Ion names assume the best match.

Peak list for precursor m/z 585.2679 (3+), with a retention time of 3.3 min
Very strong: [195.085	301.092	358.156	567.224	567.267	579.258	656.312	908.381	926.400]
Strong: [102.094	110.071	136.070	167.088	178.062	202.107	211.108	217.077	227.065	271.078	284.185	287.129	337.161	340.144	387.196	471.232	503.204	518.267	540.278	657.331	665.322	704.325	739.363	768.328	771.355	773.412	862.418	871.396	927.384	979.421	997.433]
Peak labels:
110.071  imm(H)
195.085  b2
340.144  b3-H2O
358.156  b3
471.232  b4
518.267  y4-H2O
567.267  b5-H2O
579.258  precursor-H2O^3
656.312  b6
665.322  y5
704.325  y6-CH4SO
739.363  b7-H2O
768.328  y6
771.355  y14-H2O^2
908.381  y8-H2O
926.400  y8
979.421  y9-H2O
997.433  y9
Top candidate: GHYLNATAGTCEEM(+15.99)IK [about even] or GHYLNATAGTCEEM(+15.99)LK [about even]
Neutral mass: 1752.782 Da

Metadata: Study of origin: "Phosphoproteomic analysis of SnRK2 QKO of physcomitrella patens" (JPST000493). Conditions of this sample: organism: Physcomitrella patens. The protein sample was treated with trypsin for digestion. For these measurements the instrument was TripleTOF 5600.